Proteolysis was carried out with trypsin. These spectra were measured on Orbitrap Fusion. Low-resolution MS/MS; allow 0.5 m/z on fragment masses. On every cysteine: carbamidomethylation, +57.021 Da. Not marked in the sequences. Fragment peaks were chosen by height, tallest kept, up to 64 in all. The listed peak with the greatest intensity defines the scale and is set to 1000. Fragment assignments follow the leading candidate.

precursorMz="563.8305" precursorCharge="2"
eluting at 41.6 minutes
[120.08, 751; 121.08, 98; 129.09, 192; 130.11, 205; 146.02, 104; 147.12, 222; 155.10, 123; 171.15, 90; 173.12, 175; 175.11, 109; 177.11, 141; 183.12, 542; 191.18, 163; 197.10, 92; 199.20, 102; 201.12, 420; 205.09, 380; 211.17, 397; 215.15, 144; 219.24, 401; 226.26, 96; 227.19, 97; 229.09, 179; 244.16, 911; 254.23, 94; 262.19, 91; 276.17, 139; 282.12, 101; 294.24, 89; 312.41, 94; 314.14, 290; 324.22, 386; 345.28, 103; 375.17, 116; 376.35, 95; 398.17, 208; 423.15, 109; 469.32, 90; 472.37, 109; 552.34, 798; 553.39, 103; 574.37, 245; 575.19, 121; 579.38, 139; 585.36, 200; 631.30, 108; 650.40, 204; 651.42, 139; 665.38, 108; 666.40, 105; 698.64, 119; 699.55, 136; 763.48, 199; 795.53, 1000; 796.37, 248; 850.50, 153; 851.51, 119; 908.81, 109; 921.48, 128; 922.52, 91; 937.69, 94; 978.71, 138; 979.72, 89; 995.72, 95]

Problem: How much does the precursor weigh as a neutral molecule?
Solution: Multiplying (m/z − 1.00728) by 2 gives a neutral mass of 1125.646 Da.

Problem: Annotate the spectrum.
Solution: y1-H2O at 129.09, y1-NH3 at 130.11, y1 at 147.12, a2 at 191.18, b2-H2O at 201.12, b2 at 219.24, y2-NH3 at 227.19, y2 at 244.16, b3-H2O at 314.14, y4 at 472.37, y5 at 585.36, y7 at 795.53, y7 iso1 at 796.37, y9 at 995.72

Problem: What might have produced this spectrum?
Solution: MSIPILIDPK - very strong, 99%

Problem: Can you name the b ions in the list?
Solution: b2.

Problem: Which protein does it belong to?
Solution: Uncharacterized sugar kinase BU060 (BU060, P57168), residues 170 to 179.

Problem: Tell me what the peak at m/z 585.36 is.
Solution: What appears at m/z 585.36 is y5, namely the last 5 residues (LIDPK), charge 1+.